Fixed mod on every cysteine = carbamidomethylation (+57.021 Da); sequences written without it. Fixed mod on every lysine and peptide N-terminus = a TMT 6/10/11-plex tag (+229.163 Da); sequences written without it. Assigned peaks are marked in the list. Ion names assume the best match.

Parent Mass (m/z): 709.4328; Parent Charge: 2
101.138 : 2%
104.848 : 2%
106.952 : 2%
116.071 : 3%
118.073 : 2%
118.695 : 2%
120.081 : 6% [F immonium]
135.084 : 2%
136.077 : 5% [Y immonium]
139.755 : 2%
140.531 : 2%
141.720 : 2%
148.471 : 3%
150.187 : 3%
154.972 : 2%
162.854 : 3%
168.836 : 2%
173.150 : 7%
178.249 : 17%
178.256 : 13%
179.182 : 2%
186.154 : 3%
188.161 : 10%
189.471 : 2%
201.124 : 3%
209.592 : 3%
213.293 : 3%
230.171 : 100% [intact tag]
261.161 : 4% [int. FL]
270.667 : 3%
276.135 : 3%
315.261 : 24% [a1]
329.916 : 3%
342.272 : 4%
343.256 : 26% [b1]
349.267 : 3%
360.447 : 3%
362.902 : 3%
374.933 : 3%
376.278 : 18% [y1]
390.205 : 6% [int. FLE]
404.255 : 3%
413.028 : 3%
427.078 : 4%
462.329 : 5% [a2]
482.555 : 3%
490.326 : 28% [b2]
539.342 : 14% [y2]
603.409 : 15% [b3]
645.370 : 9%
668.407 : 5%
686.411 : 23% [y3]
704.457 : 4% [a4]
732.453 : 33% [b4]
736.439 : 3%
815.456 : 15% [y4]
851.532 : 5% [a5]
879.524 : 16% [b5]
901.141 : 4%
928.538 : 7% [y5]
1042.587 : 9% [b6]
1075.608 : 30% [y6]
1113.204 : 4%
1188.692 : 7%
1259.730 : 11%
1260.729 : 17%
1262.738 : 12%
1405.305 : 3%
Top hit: IFLEFYK, 99%
Monoisotopic mass: 1416.8423 Da; Mass error: +6.2 ppm; Bonds covered: 6 of 6; Protein's organism: Desulfitobacterium hafniense; Precursor neutral mass: 1416.851 Da; Cleavage: one end was not made by the enzyme; Residues whose order the peaks leave open: none

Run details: The origin of the sample is Desulfitobacterium hafniense DCB-2. Sample details: strain: DCB-2; material: cells; extract: OFF-Gel peptide fraction; fraction: 07. The protease used was trypsin. Instrument: Orbitrap Fusion Lumos (fragmentation by HCD).